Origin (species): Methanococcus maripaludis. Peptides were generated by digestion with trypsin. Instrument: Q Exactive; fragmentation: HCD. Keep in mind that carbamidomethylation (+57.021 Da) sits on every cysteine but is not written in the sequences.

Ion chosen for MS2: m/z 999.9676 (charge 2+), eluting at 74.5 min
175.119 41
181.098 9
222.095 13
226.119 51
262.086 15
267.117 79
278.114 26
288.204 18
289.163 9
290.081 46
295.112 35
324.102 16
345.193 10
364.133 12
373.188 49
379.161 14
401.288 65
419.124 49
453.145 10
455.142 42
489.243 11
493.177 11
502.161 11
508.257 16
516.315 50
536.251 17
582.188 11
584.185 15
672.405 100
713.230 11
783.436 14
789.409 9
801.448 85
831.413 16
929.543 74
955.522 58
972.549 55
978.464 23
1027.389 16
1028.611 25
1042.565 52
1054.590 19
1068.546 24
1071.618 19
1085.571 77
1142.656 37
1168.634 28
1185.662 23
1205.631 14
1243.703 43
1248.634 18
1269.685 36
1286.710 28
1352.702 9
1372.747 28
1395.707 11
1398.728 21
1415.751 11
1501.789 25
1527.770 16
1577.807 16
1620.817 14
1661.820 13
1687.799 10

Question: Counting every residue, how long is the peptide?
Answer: 16 residues in total.

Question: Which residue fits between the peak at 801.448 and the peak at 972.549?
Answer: The gap is 171.101, which matches lysine (K) with carbamylation, residue mass 171.101.

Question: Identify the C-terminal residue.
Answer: R, that is, arginine.

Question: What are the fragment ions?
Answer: 175.119 [y(1)], 262.086 [CE-CO internal], 267.117 [a(2)], 288.204 [y(2)], 290.081 [CE internal], 295.112 [b(2)], 324.102 [YC internal], 401.288 [y(3)], 419.124 [CEE internal], 453.145 [YCE internal], 455.142 [b(3)], 516.315 [y(4)], 582.188 [YCEE internal], 584.185 [b(4)], 672.405 [y(6)], 713.230 [b(5)], 783.436 [y(7)-H2O], 801.448 [y(7)], 955.522 [y(8)-NH3], 972.549 [y(8)], 1027.389 [b(8)], 1054.590 [y(9)-NH3], 1071.618 [y(9)], 1168.634 [y(10)-NH3], 1185.662 [y(10)], 1269.685 [y(11)-NH3], 1286.710 [y(11)], 1398.728 [y(12)-NH3], 1415.751 [y(12)], 1527.770 [y(13)-NH3], 1687.799 [y(14)-NH3]

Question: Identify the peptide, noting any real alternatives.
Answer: MYCEETNVK[Carbamyl]EGVDLLR 90%

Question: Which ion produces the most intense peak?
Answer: It is y(6) at m/z 672.405: the last 6 residues (GVDLLR), charge 1+.

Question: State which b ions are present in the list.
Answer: b2, b3, b4, b5 and b8.

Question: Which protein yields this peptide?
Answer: Carbonic anhydrase (mtcA1, Q877C7), residues 108 to 123; the same sequence is also encoded elsewhere (other genes: 1).

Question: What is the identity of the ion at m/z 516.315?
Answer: It is y(4) at m/z 516.315: the last 4 residues (DLLR), charge 1+.